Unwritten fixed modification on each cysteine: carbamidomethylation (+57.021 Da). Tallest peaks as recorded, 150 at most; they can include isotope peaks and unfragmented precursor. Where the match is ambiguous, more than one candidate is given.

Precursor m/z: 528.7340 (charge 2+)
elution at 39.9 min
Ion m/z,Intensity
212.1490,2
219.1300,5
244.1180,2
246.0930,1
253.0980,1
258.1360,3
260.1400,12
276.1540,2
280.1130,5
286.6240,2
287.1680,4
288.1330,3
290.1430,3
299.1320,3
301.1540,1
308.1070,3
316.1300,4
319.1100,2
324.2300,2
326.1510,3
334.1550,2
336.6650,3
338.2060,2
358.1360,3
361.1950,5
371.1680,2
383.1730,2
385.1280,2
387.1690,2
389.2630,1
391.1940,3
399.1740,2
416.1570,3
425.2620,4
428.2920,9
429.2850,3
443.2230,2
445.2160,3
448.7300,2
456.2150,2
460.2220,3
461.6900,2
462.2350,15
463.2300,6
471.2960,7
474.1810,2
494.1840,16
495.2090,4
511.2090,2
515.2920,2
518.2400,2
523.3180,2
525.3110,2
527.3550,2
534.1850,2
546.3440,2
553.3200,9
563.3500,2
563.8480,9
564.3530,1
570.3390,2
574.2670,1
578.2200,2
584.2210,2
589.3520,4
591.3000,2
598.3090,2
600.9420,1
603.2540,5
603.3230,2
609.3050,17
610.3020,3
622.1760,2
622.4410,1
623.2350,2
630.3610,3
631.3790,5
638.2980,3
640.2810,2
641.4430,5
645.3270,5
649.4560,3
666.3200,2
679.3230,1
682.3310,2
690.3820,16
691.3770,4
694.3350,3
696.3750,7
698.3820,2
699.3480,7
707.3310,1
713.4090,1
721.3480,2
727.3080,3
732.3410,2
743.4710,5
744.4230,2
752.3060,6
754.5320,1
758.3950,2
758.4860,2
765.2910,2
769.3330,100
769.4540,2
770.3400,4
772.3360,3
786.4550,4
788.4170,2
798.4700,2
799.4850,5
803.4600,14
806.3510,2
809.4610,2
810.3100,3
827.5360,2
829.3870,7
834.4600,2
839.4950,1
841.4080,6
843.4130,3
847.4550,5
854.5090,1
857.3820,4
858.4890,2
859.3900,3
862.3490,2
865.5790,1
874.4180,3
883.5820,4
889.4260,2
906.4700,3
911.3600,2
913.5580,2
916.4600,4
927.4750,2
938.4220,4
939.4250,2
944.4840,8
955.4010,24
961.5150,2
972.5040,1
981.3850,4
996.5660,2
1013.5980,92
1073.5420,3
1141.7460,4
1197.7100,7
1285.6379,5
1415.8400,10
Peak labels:
| m/z | ion |
|---|---|
| 276.15 | y_2 |
| 462.24 | y_3 |
| 609.31 | y_4 |
| 769.33 | y_5 |
| 955.40 | y_6 |
| 288.13 | b_2 |
| 445.22 | y_3-17 |
| 591.30 | y_4-18 |
| 752.31 | y_5-17 |
| 260.14 | a_2 |
| 494.18 | int(WCF) |
| 770.34 | y_5 13C |
Peptide call: TWCFWEK [99%]
PTMs: only the fixed ones | Chemical formula: C51H65N11O12S | Calculated monoisotopic mass: 1055.4535 Da | Precursor mass error: -0.0 ppm | Share of listed intensity explained: 28% | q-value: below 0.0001 | From protein: Lycopene beta-cyclase (SAMN05444388_108104, A0A1M5RD12)

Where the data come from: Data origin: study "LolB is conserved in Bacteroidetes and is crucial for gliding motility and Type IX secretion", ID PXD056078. Source species: Flavobacterium johnsoniae. The proteins had been digested by trypsin. The peptides were measured on timsTOF Pro.